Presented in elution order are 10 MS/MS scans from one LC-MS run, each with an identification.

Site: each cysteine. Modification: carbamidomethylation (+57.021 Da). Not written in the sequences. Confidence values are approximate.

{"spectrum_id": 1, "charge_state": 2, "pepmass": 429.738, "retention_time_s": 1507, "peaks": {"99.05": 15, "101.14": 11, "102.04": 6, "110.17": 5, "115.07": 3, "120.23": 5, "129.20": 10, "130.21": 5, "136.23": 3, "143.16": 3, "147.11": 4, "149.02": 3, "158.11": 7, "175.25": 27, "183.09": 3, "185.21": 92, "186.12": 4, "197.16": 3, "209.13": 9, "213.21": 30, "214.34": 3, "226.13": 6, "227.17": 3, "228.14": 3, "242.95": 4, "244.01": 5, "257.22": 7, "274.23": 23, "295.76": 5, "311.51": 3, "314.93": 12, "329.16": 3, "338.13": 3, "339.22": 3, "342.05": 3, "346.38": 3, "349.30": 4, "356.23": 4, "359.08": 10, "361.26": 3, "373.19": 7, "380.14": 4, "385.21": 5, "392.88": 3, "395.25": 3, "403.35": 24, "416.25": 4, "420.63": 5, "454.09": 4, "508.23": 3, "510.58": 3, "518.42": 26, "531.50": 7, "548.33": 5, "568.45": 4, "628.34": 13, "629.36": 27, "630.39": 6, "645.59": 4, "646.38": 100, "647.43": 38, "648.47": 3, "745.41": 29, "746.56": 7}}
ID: LVQDEVR - 99%
Modifications: none
Chemical formula: C36H63N11O13
From protein: Magnesium protoporphyrin chelatase, putative (DR_2594, Q9RRA0)
Fragment matches:
y1 175.25
y2 274.23
y3 403.35
y4 518.42
y5 646.38
y6 745.41
b2 213.21
y1-NH3 158.11
y2-NH3 257.22
y5-H2O 628.34
y5-NH3 629.36
y5-H2O++ 314.93
a2 185.21
y5-NH3 M+1 630.39
y5 M+1 647.43
y6 M+1 746.56

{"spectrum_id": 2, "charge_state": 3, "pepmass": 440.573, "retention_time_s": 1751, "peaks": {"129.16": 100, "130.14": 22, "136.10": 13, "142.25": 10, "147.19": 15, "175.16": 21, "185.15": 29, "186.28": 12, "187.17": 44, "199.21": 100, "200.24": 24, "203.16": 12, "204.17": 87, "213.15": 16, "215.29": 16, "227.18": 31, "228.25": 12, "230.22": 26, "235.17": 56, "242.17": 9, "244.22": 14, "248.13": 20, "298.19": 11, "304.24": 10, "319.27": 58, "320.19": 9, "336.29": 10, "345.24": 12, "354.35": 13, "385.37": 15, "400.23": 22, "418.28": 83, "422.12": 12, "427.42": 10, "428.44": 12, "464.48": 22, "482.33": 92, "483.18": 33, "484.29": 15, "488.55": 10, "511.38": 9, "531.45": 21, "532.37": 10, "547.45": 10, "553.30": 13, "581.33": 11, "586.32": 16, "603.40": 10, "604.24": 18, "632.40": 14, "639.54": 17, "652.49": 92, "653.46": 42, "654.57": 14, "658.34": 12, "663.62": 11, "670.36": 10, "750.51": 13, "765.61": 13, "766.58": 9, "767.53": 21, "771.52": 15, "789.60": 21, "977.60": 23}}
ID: ITKDETTIVDGK - 99%
Modifications: none
Chemical formula: C56H98N14O22
From protein: Chaperonin GroEL (groEL, Q9RWQ9)
Fragment matches:
y1 147.19
y2 204.17
y3 319.27
y4 418.28
y5 531.45
y6 632.40
y9 977.60
y10++ 553.30
y11++ 604.24
b2 215.29
b7 789.60
y1-H2O 129.16
b7-H2O 771.52
a2 or y2-NH3 187.17
y5 M+1 532.37

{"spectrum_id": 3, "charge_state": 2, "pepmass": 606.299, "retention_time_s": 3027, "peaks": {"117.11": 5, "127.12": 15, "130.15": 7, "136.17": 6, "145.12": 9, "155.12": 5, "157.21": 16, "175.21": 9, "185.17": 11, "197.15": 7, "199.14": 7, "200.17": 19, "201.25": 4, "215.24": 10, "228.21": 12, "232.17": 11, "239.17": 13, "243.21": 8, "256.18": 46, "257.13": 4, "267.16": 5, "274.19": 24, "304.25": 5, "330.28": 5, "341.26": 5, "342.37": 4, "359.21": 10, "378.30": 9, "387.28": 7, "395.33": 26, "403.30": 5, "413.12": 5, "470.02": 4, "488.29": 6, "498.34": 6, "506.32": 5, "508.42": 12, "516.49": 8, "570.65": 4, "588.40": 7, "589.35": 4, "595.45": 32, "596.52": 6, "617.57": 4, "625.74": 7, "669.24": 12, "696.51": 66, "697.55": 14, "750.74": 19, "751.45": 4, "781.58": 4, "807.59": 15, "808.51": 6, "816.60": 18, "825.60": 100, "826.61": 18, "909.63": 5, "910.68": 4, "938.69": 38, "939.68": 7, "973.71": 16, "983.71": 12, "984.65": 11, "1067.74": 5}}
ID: GSEIETSIYGR - 99%
Modifications: none
Chemical formula: C51H82N14O20
From protein: DNA-directed RNA polymerase subunit beta' (rpoC, Q9RVW0)
Fragment matches:
y1 175.21
y2 232.17
y3 395.33
y4 508.42
y5 595.45
y6 696.51
y7 825.60
y8 938.69
y8++ 470.02
y9 1067.74
b2 145.12
b3 274.19
b4 387.28
b5 516.49
y1-H2O 157.21
y2-NH3 215.24
y3-NH3 378.30
y7-H2O 807.59
b2-H2O 127.12
b3-H2O 256.18
b5-H2O 498.34
a2 117.11
immonium Y 136.17
y5 M+1 596.52
y6 M+1 697.55
y7 M+1 826.61
y8 M+1 939.68

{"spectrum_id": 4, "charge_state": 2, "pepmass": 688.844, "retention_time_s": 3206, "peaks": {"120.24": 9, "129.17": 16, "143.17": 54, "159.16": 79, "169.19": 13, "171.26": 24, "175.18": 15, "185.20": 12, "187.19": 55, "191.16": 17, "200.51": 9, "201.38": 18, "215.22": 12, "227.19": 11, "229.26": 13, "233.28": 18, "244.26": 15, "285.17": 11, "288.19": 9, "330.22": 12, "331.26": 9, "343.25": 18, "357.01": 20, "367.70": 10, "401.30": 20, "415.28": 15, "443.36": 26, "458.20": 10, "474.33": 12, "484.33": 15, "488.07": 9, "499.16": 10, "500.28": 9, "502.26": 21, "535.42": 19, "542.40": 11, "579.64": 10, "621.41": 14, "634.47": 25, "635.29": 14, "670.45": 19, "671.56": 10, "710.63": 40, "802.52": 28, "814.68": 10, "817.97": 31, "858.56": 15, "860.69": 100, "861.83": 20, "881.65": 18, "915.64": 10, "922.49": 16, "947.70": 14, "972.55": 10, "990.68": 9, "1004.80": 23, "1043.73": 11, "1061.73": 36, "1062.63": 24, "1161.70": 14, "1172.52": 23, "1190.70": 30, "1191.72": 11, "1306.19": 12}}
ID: SVEGGSPEVFAAAR - 99%
Modifications: none
Chemical formula: C59H93N17O21
From protein: Enoyl-CoA hydratase/3,2-trans-enoyl-CoA isomerase/3-hydroxyacyl-CoA dehydrogenase (DR_1487, Q9RUA4)
Fragment matches:
y1 175.18
y5 535.42
y6 634.47
y8 860.69
y9 947.70
y9++ 474.33
y11 1061.73
y12 1190.70
b2 187.19
y2-NH3 229.26
b2-H2O 169.19
a2 159.16
a3 288.19
immonium F 120.24
y8 M+1 861.83
y11 M+1 1062.63
y12 M+1 1191.72

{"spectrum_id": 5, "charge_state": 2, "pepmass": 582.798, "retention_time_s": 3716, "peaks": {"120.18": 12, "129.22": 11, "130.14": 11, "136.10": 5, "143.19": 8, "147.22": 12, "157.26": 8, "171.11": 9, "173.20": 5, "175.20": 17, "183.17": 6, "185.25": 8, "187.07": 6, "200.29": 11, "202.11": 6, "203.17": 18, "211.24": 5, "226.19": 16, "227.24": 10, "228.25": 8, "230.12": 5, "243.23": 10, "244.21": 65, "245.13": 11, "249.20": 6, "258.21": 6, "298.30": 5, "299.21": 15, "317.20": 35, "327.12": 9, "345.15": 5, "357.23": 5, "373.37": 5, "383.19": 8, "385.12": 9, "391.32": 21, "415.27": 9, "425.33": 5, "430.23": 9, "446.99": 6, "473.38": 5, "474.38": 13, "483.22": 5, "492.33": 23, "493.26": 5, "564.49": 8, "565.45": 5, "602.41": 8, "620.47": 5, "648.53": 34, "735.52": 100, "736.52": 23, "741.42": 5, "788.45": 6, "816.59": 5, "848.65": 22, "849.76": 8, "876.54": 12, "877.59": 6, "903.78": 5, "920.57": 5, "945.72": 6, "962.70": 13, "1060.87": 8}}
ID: DSNLSGVTFPK - 99%
Modifications: none
Chemical formula: C51H81N13O18
From protein: DNA-directed RNA polymerase subunit beta' (rpoC, Q9RVW0)
Fragment matches:
y1 147.22
y2 244.21
y3 391.32
y4 492.33
y6 648.53
y7 735.52
y8 848.65
y9 962.70
b2 203.17
b3 317.20
b4 430.23
y1-H2O 129.22
y2-H2O 226.19
y3-H2O 373.37
y4-H2O 474.38
y9-NH3 945.72
b2-H2O 185.25
b3-H2O 299.21
a2 175.20
immonium F 120.18
y4 M+1 493.26
y7 M+1 736.52
y8 M+1 849.76

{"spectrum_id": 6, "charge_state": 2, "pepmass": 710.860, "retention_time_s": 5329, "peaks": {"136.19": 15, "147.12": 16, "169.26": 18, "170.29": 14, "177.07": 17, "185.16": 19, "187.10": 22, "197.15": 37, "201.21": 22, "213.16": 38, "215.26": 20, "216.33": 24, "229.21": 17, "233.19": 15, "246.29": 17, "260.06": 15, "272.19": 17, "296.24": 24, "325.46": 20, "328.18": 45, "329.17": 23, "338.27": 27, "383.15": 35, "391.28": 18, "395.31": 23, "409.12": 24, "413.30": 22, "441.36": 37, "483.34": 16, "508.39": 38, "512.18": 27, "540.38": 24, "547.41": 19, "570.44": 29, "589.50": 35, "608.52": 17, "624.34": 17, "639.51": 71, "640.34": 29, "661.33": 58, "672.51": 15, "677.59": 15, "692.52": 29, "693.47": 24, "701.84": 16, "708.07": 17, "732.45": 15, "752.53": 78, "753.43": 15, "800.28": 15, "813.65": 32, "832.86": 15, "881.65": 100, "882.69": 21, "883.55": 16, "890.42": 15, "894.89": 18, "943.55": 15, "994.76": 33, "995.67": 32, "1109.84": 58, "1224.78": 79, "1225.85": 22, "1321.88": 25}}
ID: VPDDLELMAVYR - 99%
Modifications: none
Chemical formula: C63H101N15O20S
From protein: Nitroreductase domain-containing protein (DR_1271, Q9RUW0)
Fragment matches:
y2 338.27
y4 508.39
y5 639.51
y6 752.53
y7 881.65
y7++ 441.36
y8 994.76
y9 1109.84
y10 1224.78
y11 1321.88
y11++ 661.33
b2 197.15
b5 540.38
a2 169.26
p-H2O++ 701.84
immonium Y 136.19
y5 M+1 640.34
y6 M+1 753.43
y7 M+1 882.69
y10 M+1 1225.85

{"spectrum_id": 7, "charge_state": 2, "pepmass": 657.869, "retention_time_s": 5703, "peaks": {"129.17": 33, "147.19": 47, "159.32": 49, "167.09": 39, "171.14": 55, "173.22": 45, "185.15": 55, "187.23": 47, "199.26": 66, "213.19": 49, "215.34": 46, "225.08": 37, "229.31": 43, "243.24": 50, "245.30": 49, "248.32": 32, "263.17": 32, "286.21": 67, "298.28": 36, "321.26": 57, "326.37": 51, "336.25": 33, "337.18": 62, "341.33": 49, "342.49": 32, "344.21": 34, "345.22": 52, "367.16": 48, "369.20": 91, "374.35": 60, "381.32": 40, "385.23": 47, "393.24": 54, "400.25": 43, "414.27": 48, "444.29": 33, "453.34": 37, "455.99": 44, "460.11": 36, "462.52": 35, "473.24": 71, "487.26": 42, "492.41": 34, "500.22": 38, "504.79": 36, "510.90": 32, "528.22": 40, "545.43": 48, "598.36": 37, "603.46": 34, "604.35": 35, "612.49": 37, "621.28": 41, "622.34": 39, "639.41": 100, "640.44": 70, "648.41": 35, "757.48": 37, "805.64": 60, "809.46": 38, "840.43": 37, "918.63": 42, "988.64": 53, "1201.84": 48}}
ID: LPDAIFVVDPTK - 99%
Modifications: none
Chemical formula: C62H99N13O18
From protein: Small ribosomal subunit protein uS2 (rpsB, Q9RU79)
Fragment matches:
y1 147.19
y2 248.32
y3 345.22
y7 805.64
y8 918.63
y11 1201.84
b3 326.37
b5-H2O 492.41
a3 298.28
y8++ or y4 460.11

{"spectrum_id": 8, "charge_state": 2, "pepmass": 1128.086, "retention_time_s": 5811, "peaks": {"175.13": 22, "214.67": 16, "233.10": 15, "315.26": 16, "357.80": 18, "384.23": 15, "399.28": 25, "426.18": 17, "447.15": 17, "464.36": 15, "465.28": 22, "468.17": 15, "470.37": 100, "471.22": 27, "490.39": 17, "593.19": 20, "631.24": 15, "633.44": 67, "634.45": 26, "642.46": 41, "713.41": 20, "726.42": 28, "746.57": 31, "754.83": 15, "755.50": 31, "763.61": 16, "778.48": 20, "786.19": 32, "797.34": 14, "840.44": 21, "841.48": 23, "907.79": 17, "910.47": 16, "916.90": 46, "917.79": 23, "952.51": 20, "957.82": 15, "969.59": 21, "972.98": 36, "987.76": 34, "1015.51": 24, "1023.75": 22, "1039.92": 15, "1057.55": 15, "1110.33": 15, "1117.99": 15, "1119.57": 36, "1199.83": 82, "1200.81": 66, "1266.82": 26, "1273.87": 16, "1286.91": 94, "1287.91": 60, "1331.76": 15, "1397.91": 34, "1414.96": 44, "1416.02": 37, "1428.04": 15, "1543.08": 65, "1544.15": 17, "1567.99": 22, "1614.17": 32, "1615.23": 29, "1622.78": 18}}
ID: DVLDQAAQQSPDAGLIYPVVR - 99%
Modifications: none
Chemical formula: C99H159N27O33
From protein: MobA-like NTP transferase domain-containing protein (DR_2329, Q9RS00)
Fragment matches:
y1 175.13
y4 470.37
y5 633.44
y6 746.57
y8 916.90
y9 987.76
y11 1199.83
y12 1286.91
y13 1414.96
y14 1543.08
y15 1614.17
b6 642.46
b7 713.41
b8 841.48
b9 969.59
b16 1622.78
b9-NH3 952.51
p-H2O++ 1119.57
y4 M+1 471.22
y5 M+1 634.45
y8 M+1 917.79
y11 M+1 1200.81
y12 M+1 1287.91
y13 M+1 1416.02
y14 M+1 1544.15
y15 M+1 1615.23

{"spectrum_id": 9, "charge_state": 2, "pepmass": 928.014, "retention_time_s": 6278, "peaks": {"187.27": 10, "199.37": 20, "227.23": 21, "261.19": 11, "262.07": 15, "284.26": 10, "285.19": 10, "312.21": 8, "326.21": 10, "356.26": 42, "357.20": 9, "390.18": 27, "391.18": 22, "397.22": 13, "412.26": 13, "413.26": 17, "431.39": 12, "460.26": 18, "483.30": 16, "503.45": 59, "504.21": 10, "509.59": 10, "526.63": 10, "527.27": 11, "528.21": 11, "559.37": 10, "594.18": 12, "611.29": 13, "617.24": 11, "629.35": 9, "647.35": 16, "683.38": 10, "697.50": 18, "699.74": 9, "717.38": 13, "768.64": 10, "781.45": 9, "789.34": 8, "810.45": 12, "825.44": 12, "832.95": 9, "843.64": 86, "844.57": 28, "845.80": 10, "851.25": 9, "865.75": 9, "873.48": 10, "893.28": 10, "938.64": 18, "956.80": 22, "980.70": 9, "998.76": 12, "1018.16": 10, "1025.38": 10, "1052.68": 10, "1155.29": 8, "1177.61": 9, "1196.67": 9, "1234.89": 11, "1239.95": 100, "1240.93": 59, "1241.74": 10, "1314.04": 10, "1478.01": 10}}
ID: IIEFLPSVIPGADADAVK - 90%
Modifications: none
Chemical formula: C86H139N19O26
From protein: Dihydrolipoyl dehydrogenase (DR_2370, Q9RRW5)
Fragment matches:
y9 843.64
y10 956.80
y13 1239.95
b2 227.23
b3 356.26
y10-H2O 938.64
a2 199.37
y5 or b4 503.45
b3 M+1 357.20
y9 M+1 844.57
y13 M+1 1240.93

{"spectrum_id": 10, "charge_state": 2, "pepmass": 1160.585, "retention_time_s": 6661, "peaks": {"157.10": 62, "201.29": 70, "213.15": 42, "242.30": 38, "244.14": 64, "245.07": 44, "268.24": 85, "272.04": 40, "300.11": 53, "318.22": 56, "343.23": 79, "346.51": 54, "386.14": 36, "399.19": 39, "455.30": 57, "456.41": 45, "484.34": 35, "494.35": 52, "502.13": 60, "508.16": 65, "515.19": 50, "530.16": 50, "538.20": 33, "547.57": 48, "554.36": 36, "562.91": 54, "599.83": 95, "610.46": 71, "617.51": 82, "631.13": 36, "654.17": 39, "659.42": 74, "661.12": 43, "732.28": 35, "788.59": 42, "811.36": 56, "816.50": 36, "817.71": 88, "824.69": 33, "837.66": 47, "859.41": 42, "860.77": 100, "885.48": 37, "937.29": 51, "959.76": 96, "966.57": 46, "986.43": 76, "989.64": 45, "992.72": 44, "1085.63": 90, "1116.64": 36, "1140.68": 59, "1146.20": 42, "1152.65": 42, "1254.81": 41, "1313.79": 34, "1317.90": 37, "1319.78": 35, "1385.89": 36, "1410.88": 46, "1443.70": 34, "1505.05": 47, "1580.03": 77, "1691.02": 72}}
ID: ALTTDPDYLLLDEPFTGVDPK - 90%
Modifications: none
Chemical formula: C106H162N22O36
From protein: ABC transporter, ATP-binding protein (DR_2134, Q9RSJ0)
Fragment matches:
y2 244.14
y5 515.19
y9 989.64
y13 1443.70
b5 502.13
b3-H2O 268.24
b8-H2O 859.41
a2 157.10

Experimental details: Sampled organism(s): Deinococcus radiodurans R1 = ATCC 13939 = DSM 20539. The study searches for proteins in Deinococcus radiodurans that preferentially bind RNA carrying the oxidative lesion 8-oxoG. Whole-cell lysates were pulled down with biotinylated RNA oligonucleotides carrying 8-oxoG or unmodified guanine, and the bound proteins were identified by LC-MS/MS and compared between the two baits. Sample conditions: strain: R1 (ATCC 13939); material: whole-cell lysate; genotype: wild type; treatment: 8-oxoG-modified RNA bait; medium: TGY; time: harvested at OD600 0.8; extract: RNA affinity pull-down eluate. The protease used was trypsin. Fragmentation | HCD. Expect fragment mass errors of up to 0.5 m/z.